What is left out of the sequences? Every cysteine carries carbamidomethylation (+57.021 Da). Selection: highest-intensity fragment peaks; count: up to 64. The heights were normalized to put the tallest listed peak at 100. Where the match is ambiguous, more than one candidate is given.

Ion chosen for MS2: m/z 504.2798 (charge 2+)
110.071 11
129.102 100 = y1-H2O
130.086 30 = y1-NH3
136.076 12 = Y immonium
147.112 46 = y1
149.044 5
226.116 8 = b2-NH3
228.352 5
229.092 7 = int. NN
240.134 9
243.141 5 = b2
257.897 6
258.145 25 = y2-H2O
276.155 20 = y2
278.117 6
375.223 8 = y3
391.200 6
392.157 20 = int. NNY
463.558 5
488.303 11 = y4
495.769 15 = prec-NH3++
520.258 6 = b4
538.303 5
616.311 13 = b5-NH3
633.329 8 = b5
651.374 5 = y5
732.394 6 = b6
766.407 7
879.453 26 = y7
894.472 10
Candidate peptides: {"KNNYLVEK": "99%"}
Mods: none; Elemental formula: C45H74N12O14; Monoisotopic mass: 1006.5447 Da; Matched intensity: 83%; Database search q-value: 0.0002; Observed mass: 1006.545 Da; Order not fixed by the main ion series: none

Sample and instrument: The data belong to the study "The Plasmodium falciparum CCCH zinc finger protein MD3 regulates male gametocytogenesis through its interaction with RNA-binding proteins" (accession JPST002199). The sample: organism: Plasmodium falciparum. Protease used: trypsin. How were the ions fragmented? By HCD.